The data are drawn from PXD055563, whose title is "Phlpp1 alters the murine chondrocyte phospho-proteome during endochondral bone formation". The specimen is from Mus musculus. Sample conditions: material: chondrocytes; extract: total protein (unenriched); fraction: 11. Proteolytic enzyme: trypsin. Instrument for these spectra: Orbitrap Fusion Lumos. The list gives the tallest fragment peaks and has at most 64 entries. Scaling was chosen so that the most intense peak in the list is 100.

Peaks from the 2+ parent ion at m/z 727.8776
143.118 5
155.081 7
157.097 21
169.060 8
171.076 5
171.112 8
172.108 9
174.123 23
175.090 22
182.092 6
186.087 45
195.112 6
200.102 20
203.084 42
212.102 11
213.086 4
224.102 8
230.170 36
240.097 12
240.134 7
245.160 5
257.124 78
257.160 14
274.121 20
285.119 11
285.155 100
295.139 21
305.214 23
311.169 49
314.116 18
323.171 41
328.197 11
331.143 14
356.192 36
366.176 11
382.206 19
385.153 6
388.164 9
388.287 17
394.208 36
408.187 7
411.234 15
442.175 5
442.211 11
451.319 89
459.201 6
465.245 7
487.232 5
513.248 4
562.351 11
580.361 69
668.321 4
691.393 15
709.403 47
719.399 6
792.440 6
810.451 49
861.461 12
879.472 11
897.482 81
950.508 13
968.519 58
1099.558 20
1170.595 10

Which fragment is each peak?
451.319: y1
580.361: y2
709.403: y3
810.451: y4
897.482: y5
968.519: y6
1099.558: y7
1170.595: y8
157.097: b2
285.155: b3
356.192: b4
487.232: b5
562.351: y2-H2O
691.393: y3-H2O
792.440: y4-H2O
879.472: y5-H2O
950.508: y6-H2O
257.160: a3
328.197: a4
172.108: QA-CO internal
175.090: AM-CO internal
186.087: GQ internal
200.102: QA internal
203.084: AM internal
257.124: GQA internal
274.121: AMA internal
331.143: QAM internal
388.164: GQAM internal
305.214: whole tag

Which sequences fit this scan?
VGQAMASTEEK[+304.2071]
Confidence in the match: very strong

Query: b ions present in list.
b2, b3, b4 and b5.